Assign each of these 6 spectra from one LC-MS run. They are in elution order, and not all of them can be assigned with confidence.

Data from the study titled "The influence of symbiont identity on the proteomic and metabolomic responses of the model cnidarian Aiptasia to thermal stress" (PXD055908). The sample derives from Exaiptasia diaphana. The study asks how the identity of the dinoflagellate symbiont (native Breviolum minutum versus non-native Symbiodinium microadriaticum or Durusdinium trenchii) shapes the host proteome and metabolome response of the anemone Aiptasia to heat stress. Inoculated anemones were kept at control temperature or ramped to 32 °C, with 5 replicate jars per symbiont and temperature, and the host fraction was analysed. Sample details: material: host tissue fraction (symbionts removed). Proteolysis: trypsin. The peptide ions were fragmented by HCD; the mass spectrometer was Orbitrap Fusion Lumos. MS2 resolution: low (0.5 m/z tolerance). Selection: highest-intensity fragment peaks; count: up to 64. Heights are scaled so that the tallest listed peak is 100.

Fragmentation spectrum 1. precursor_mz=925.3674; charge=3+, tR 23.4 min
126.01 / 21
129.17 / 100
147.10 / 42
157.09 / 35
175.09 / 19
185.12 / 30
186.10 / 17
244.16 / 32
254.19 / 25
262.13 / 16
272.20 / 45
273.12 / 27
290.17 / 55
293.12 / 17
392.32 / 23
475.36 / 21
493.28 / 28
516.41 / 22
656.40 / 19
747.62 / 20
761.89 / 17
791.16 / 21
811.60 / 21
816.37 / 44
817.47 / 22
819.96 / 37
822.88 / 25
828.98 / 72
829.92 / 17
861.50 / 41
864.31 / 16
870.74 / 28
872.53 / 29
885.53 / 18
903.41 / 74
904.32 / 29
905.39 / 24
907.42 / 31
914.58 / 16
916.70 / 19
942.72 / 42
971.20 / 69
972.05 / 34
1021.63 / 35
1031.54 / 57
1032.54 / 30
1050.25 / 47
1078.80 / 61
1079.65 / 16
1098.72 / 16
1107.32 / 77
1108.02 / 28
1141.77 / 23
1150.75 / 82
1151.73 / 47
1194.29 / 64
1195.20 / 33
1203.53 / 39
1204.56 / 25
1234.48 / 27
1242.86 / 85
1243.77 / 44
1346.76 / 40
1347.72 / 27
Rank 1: EC[Carbamidomethyl]PSSGGGTGGSTGSGSFGDKSC[Carbamidomethyl]YTC[Carbamidomethyl]GR with an M+1 precursor
Probability correct: 99%
Elemental formula: C107H165N35O46S3; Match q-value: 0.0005
Ions assigned:
126.01 / 21 [none]
129.17 / 100 [none]
147.10 / 42 [none]
157.09 / 35 [y1-H2O]
175.09 / 19 [y1]
185.12 / 30 [none]
186.10 / 17 [none]
244.16 / 32 [none]
254.19 / 25 [none]
262.13 / 16 [a2]
272.20 / 45 [none]
273.12 / 27 [none]
290.17 / 55 [b2]
293.12 / 17 [none]
392.32 / 23 [y3]
475.36 / 21 [y4-H2O]
493.28 / 28 [y4]
516.41 / 22 [y8^2]
656.40 / 19 [y5]
747.62 / 20 [none]
761.89 / 17 [none]
791.16 / 21 [none]
811.60 / 21 [none]
816.37 / 44 [y6]
817.47 / 22 [y6+i]
819.96 / 37 [y15^2]
822.88 / 25 [none]
828.98 / 72 [y26^3]
829.92 / 17 [none]
861.50 / 41 [none]
864.31 / 16 [none]
870.74 / 28 [y16^2]
872.53 / 29 [none]
885.53 / 18 [none]
903.41 / 74 [y7]
904.32 / 29 [y7+i]
905.39 / 24 [none]
907.42 / 31 [none]
914.58 / 16 [none]
916.70 / 19 [none]
942.72 / 42 [y18^2]
971.20 / 69 [y19^2]
972.05 / 34 [none]
1021.63 / 35 [y20^2]
1031.54 / 57 [y8]
1032.54 / 30 [y8+i]
1050.25 / 47 [y21^2]
1078.80 / 61 [y22^2]
1079.65 / 16 [none]
1098.72 / 16 [none]
1107.32 / 77 [y23^2]
1108.02 / 28 [none]
1141.77 / 23 [none]
1150.75 / 82 [y24^2]
1151.73 / 47 [none]
1194.29 / 64 [y25^2]
1195.20 / 33 [none]
1203.53 / 39 [y10]
1204.56 / 25 [y10+i]
1234.48 / 27 [none]
1242.86 / 85 [y26^2]
1243.77 / 44 [none]
1346.76 / 40 [none]
1347.72 / 27 [none]

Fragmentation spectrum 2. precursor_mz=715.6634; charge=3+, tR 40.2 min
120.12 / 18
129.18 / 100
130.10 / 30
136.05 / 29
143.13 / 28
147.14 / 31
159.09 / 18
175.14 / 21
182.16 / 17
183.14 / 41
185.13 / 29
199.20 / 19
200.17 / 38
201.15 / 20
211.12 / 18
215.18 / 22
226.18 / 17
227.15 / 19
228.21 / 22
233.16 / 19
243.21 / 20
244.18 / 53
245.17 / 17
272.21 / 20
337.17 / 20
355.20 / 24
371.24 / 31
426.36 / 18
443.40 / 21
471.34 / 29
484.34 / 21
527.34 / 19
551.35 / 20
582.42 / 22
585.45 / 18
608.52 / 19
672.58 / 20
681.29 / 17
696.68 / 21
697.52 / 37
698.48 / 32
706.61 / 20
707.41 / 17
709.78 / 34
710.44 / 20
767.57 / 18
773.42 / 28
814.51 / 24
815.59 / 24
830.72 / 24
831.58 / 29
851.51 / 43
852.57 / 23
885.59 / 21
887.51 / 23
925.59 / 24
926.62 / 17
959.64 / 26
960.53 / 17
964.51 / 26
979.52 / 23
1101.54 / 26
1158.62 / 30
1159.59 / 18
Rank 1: QVGSLDTTELHLE[Carbamidomethyl]DENC[Carbamidomethyl]K
Probability correct: 25%
Competing matches: QVGSLDTTELHLEDE[Carbamidomethyl]NC[Carbamidomethyl]K (25%); QVGSLDTTELHLED[Carbamidomethyl]ENC[Carbamidomethyl]K (20%); none of these (30%)
The peaks do not settle the modification site.
Ions assigned (first sequence):
120.12 / 18 [none]
129.18 / 100 [y1-H2O]
130.10 / 30 [none]
136.05 / 29 [none]
143.13 / 28 [none]
147.14 / 31 [y1]
159.09 / 18 [none]
175.14 / 21 [none]
182.16 / 17 [none]
183.14 / 41 [none]
185.13 / 29 [none]
199.20 / 19 [none]
200.17 / 38 [a2]
201.15 / 20 [none]
211.12 / 18 [b2-NH3 or y3^2]
215.18 / 22 [none]
226.18 / 17 [none]
227.15 / 19 [none]
228.21 / 22 [b2]
233.16 / 19 [none]
243.21 / 20 [none]
244.18 / 53 [none]
245.17 / 17 [none]
272.21 / 20 [none]
337.17 / 20 [none]
355.20 / 24 [b4-NH3]
371.24 / 31 [none]
426.36 / 18 [y6^2]
443.40 / 21 [none]
471.34 / 29 [none]
484.34 / 21 [none]
527.34 / 19 [none]
551.35 / 20 [y8^2]
582.42 / 22 [b6-H2O or b11-H2O^2]
585.45 / 18 [none]
608.52 / 19 [none]
672.58 / 20 [y10^2]
681.29 / 17 [none]
696.68 / 21 [none]
697.52 / 37 [none]
698.48 / 32 [none]
706.61 / 20 [none]
707.41 / 17 [none]
709.78 / 34 [precursor-H2O^3]
710.44 / 20 [none]
767.57 / 18 [none]
773.42 / 28 [y12^2]
814.51 / 24 [none]
815.59 / 24 [none]
830.72 / 24 [none]
831.58 / 29 [none]
851.51 / 43 [y6]
852.57 / 23 [y6+i]
885.59 / 21 [none]
887.51 / 23 [y14^2]
925.59 / 24 [none]
926.62 / 17 [none]
959.64 / 26 [y16^2]
960.53 / 17 [none]
964.51 / 26 [y7]
979.52 / 23 [none]
1101.54 / 26 [y8]
1158.62 / 30 [none]
1159.59 / 18 [none]

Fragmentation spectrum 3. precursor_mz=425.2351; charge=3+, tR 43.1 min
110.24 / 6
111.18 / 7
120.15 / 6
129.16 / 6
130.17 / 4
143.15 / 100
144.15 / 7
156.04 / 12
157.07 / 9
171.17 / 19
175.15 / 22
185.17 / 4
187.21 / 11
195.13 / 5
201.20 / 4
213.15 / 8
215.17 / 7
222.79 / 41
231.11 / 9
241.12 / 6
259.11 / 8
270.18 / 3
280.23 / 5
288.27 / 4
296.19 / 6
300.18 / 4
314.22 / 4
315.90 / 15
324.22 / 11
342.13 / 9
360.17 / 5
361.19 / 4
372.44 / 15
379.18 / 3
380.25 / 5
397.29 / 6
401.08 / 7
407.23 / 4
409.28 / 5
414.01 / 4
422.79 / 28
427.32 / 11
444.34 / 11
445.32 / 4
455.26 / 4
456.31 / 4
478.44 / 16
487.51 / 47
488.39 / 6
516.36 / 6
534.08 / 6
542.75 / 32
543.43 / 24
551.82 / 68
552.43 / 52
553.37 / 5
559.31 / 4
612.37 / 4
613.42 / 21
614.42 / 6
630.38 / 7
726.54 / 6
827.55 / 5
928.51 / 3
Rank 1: GLEETIADLRR with an M+1 precursor
Probability correct: 99%
Elemental formula: C53H93N17O19; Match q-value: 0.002
Ions assigned:
110.24 / 6 [none]
111.18 / 7 [none]
120.15 / 6 [none]
129.16 / 6 [none]
130.17 / 4 [none]
143.15 / 100 [a2]
144.15 / 7 [none]
156.04 / 12 [none]
157.07 / 9 [none]
171.17 / 19 [b2]
175.15 / 22 [y1]
185.17 / 4 [none]
187.21 / 11 [none]
195.13 / 5 [none]
201.20 / 4 [none]
213.15 / 8 [none]
215.17 / 7 [none]
222.79 / 41 [y3^2]
231.11 / 9 [none]
241.12 / 6 [none]
259.11 / 8 [none]
270.18 / 3 [none]
280.23 / 5 [none]
288.27 / 4 [none]
296.19 / 6 [none]
300.18 / 4 [b3]
314.22 / 4 [none]
315.90 / 15 [y5^2]
324.22 / 11 [none]
342.13 / 9 [none]
360.17 / 5 [none]
361.19 / 4 [none]
372.44 / 15 [y6^2]
379.18 / 3 [none]
380.25 / 5 [none]
397.29 / 6 [none]
401.08 / 7 [none]
407.23 / 4 [none]
409.28 / 5 [none]
414.01 / 4 [none]
422.79 / 28 [y7^2]
427.32 / 11 [y3-NH3]
444.34 / 11 [y3]
445.32 / 4 [y3+i]
455.26 / 4 [none]
456.31 / 4 [none]
478.44 / 16 [y8-H2O^2]
487.51 / 47 [y8^2]
488.39 / 6 [none]
516.36 / 6 [none]
534.08 / 6 [none]
542.75 / 32 [none]
543.43 / 24 [none]
551.82 / 68 [y9^2]
552.43 / 52 [none]
553.37 / 5 [none]
559.31 / 4 [y4]
612.37 / 4 [none]
613.42 / 21 [y5-NH3]
614.42 / 6 [y5-NH3+i]
630.38 / 7 [y5]
726.54 / 6 [none]
827.55 / 5 [none]
928.51 / 3 [none]

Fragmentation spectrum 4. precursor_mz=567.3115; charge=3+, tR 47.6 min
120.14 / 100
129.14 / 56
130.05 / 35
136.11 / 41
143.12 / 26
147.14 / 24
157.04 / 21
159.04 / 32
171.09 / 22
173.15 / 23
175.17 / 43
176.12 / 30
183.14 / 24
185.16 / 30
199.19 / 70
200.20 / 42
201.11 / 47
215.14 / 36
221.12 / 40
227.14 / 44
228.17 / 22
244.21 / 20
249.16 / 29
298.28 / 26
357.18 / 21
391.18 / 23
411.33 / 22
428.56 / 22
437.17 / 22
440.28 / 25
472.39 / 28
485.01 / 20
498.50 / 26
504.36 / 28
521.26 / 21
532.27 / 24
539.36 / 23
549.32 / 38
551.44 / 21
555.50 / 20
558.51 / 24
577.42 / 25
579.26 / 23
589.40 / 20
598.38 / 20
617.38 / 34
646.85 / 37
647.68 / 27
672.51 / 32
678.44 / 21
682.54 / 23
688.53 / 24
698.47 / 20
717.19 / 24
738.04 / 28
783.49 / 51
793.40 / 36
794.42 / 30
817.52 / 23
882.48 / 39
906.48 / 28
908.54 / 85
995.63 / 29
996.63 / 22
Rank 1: FTGTPTVLVTLEHQR with an M+1 precursor
Probability correct: 99%
Elemental formula: C76H123N21O23; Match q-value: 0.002
Ions assigned:
120.14 / 100 [imm(F)]
129.14 / 56 [none]
130.05 / 35 [none]
136.11 / 41 [none]
143.12 / 26 [none]
147.14 / 24 [none]
157.04 / 21 [none]
159.04 / 32 [none]
171.09 / 22 [none]
173.15 / 23 [none]
175.17 / 43 [y1]
176.12 / 30 [none]
183.14 / 24 [none]
185.16 / 30 [none]
199.19 / 70 [none]
200.20 / 42 [none]
201.11 / 47 [none]
215.14 / 36 [none]
221.12 / 40 [a2]
227.14 / 44 [none]
228.17 / 22 [none]
244.21 / 20 [none]
249.16 / 29 [b2]
298.28 / 26 [none]
357.18 / 21 [none]
391.18 / 23 [none]
411.33 / 22 [none]
428.56 / 22 [none]
437.17 / 22 [none]
440.28 / 25 [y3]
472.39 / 28 [none]
485.01 / 20 [none]
498.50 / 26 [y8^2]
504.36 / 28 [b5]
521.26 / 21 [none]
532.27 / 24 [none]
539.36 / 23 [none]
549.32 / 38 [none]
551.44 / 21 [none]
555.50 / 20 [none]
558.51 / 24 [none]
577.42 / 25 [none]
579.26 / 23 [none]
589.40 / 20 [none]
598.38 / 20 [y10^2]
617.38 / 34 [none]
646.85 / 37 [y11^2]
647.68 / 27 [none]
672.51 / 32 [none]
678.44 / 21 [none]
682.54 / 23 [y5]
688.53 / 24 [y12-H2O^2]
698.47 / 20 [none]
717.19 / 24 [none]
738.04 / 28 [none]
783.49 / 51 [y6]
793.40 / 36 [none]
794.42 / 30 [none]
817.52 / 23 [b8]
882.48 / 39 [y7]
906.48 / 28 [none]
908.54 / 85 [none]
995.63 / 29 [y8]
996.63 / 22 [y8+i]

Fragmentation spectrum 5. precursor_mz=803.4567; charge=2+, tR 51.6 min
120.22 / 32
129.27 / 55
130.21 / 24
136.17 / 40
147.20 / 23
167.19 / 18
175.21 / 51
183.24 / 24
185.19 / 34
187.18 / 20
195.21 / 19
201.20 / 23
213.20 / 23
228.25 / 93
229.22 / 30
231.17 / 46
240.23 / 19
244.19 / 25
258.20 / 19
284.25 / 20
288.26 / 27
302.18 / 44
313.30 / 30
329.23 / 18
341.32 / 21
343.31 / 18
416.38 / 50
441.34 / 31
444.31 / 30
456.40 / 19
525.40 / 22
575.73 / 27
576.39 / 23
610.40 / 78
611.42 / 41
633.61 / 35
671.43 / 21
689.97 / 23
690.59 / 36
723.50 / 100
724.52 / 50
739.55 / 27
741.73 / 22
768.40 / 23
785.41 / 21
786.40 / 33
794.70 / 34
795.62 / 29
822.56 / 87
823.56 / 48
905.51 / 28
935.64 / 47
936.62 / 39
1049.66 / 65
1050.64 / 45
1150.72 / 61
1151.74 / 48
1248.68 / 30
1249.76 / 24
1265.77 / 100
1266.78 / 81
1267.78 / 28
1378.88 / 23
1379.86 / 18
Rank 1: AGVIDTNLVLH[Carbamidomethyl]QLR
Probability correct: 90%
Elemental formula: C70H120N22O21; Mass error: -0.6 ppm; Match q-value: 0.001
Ions assigned:
120.22 / 32 [none]
129.27 / 55 [b2]
130.21 / 24 [none]
136.17 / 40 [none]
147.20 / 23 [none]
167.19 / 18 [none]
175.21 / 51 [y1]
183.24 / 24 [none]
185.19 / 34 [none]
187.18 / 20 [none]
195.21 / 19 [none]
201.20 / 23 [none]
213.20 / 23 [none]
228.25 / 93 [b3]
229.22 / 30 [none]
231.17 / 46 [none]
240.23 / 19 [none]
244.19 / 25 [none]
258.20 / 19 [none]
284.25 / 20 [none]
288.26 / 27 [y2]
302.18 / 44 [none]
313.30 / 30 [a4]
329.23 / 18 [none]
341.32 / 21 [b4]
343.31 / 18 [none]
416.38 / 50 [y3]
441.34 / 31 [none]
444.31 / 30 [none]
456.40 / 19 [b5]
525.40 / 22 [y8^2]
575.73 / 27 [none]
576.39 / 23 [none]
610.40 / 78 [y4]
611.42 / 41 [y4+i]
633.61 / 35 [y10^2]
671.43 / 21 [b7]
689.97 / 23 [y11^2]
690.59 / 36 [none]
723.50 / 100 [y5]
724.52 / 50 [y5+i]
739.55 / 27 [y12^2]
741.73 / 22 [none]
768.40 / 23 [none]
785.41 / 21 [none]
786.40 / 33 [none]
794.70 / 34 [precursor-H2O^2]
795.62 / 29 [none]
822.56 / 87 [y6]
823.56 / 48 [y6+i]
905.51 / 28 [none]
935.64 / 47 [y7]
936.62 / 39 [none]
1049.66 / 65 [y8]
1050.64 / 45 [y8+i]
1150.72 / 61 [y9]
1151.74 / 48 [y9+i]
1248.68 / 30 [none]
1249.76 / 24 [none]
1265.77 / 100 [y10]
1266.78 / 81 [y10+i]
1267.78 / 28 [none]
1378.88 / 23 [y11]
1379.86 / 18 [y11+i]

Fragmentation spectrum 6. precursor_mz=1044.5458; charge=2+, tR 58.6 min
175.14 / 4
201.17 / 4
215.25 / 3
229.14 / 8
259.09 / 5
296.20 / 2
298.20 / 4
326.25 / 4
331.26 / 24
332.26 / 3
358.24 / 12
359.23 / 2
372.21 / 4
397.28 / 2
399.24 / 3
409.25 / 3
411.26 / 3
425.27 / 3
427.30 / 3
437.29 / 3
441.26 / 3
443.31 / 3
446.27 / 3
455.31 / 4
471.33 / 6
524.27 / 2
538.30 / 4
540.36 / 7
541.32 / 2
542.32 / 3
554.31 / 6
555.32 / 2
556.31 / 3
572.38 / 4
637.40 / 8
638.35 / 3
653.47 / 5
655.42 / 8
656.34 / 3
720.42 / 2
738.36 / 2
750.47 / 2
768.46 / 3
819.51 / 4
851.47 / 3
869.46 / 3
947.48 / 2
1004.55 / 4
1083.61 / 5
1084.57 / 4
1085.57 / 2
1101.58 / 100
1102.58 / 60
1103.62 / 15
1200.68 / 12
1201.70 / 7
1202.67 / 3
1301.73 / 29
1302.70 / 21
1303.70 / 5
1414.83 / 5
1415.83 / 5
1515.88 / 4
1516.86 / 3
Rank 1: VEELTTITVPGGTITEDGVR with an M+1 precursor
Probability correct: 99%
Elemental formula: C89H151N23O34; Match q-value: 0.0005
Ions assigned:
175.14 / 4 [y1]
201.17 / 4 [a2]
215.25 / 3 [none]
229.14 / 8 [b2]
259.09 / 5 [none]
296.20 / 2 [none]
298.20 / 4 [none]
326.25 / 4 [none]
331.26 / 24 [y3]
332.26 / 3 [none]
358.24 / 12 [b3]
359.23 / 2 [b3+i]
372.21 / 4 [none]
397.28 / 2 [none]
399.24 / 3 [none]
409.25 / 3 [none]
411.26 / 3 [none]
425.27 / 3 [none]
427.30 / 3 [none]
437.29 / 3 [none]
441.26 / 3 [none]
443.31 / 3 [a4]
446.27 / 3 [y4]
455.31 / 4 [none]
471.33 / 6 [b4]
524.27 / 2 [none]
538.30 / 4 [none]
540.36 / 7 [none]
541.32 / 2 [none]
542.32 / 3 [none]
554.31 / 6 [b5-H2O]
555.32 / 2 [none]
556.31 / 3 [none]
572.38 / 4 [b5]
637.40 / 8 [none]
638.35 / 3 [none]
653.47 / 5 [none]
655.42 / 8 [b6-H2O]
656.34 / 3 [none]
720.42 / 2 [none]
738.36 / 2 [none]
750.47 / 2 [none]
768.46 / 3 [b7-H2O]
819.51 / 4 [none]
851.47 / 3 [none]
869.46 / 3 [b8-H2O]
947.48 / 2 [y9]
1004.55 / 4 [y10]
1083.61 / 5 [none]
1084.57 / 4 [none]
1085.57 / 2 [none]
1101.58 / 100 [y11]
1102.58 / 60 [y11+i]
1103.62 / 15 [none]
1200.68 / 12 [y12]
1201.70 / 7 [y12+i]
1202.67 / 3 [none]
1301.73 / 29 [y13]
1302.70 / 21 [y13+i]
1303.70 / 5 [none]
1414.83 / 5 [y14]
1415.83 / 5 [y14+i]
1515.88 / 4 [y15]
1516.86 / 3 [y15+i]